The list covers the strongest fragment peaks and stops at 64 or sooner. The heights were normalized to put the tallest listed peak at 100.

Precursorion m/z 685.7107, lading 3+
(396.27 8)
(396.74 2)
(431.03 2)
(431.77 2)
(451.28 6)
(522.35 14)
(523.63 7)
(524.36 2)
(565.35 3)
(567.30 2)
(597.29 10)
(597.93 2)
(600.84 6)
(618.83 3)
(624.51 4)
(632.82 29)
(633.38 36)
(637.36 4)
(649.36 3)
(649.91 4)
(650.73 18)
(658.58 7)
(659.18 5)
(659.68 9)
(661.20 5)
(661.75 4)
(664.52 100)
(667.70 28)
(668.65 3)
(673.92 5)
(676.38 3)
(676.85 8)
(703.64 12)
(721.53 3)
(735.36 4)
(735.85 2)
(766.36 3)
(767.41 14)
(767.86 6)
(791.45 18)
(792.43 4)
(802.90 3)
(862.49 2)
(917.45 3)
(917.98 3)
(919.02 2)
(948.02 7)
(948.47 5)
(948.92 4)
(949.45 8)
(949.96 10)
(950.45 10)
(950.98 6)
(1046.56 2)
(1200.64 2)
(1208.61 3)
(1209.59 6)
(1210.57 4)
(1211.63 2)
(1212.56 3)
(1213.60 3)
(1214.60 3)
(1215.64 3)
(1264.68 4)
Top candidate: [TMTpro]-RLTGNAEM[Oxidation]APGDAK[TMTpro]
Match confidence: almost certain, 99%
Lower-ranked matches: n/a
PTMs: a TMTpro tag on the N-terminus, oxidation on M8 and a TMTpro tag on K14 | Elemental formula: C74[13C]14H149N21[15N]4O28S | Monoisotopic mass: 2054.1076 Da | Mass error: +1.3 ppm | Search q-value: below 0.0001 | Protein match: Large ribosomal subunit protein bL35 (rpmI, A0A291Q4M3) | Location: 43-56 | Species: Streptomyces formicae | Residues the ladder does not order: R1-N5, P10-G11
Annotation:
396.27  y5^2
451.28  y1
522.35  y2
597.29  b8^2
632.82  b9^2
637.36  y3
676.38  y4-18
767.41  b12^2
791.45  y5
792.43  y5 iso1
802.90  b13^2
862.49  y6
917.45  b6
1046.56  b7
1209.59  y9
1210.57  y9 iso1
1264.68  b9

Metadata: Derived from Streptomyces formicae. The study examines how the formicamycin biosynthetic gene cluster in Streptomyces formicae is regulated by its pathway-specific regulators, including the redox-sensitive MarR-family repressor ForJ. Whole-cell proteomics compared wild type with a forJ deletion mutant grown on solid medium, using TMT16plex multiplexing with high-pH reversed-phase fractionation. Experimental condition: material: whole-cell biomass; medium: SFM agar; time: 5 days growth. The proteins underwent trypsin digestion. MS2 spectra: CID, acquired on Orbitrap Eclipse. The fragment scans are low resolution (about ±0.5 m/z).